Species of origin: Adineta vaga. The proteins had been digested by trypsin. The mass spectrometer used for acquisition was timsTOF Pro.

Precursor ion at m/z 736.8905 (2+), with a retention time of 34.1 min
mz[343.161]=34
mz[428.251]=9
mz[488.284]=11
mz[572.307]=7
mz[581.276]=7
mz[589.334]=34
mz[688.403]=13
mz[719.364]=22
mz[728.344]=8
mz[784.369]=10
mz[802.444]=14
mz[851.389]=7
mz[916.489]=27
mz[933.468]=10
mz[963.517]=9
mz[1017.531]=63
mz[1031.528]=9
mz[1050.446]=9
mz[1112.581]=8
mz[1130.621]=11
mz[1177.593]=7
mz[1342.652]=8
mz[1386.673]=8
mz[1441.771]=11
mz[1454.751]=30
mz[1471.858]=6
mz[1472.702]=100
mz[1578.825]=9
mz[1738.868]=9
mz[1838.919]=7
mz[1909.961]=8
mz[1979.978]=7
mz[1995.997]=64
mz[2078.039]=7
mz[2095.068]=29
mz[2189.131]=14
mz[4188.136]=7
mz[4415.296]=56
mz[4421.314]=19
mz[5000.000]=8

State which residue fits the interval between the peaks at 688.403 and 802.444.
The step is 114.041; asparagine (N) has residue mass 114.043 and matches it.

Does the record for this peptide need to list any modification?
None to report.

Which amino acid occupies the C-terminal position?
The residue is lysine (K).

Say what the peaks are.
y4 (488.284); y5 (589.334); y6 (688.403); y7 (802.444); y8 (916.489); y9 (1017.531); y10 (1130.621); b3 (343.161); y5-NH3 (572.307); y12-NH3 (1342.652)

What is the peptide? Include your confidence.
LDNLTNNVTNVQK
Confidence: high

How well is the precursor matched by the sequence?
The calculated value is m/z 736.8888, and the resulting error is +2.3 ppm.

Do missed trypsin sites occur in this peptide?
No missed sites.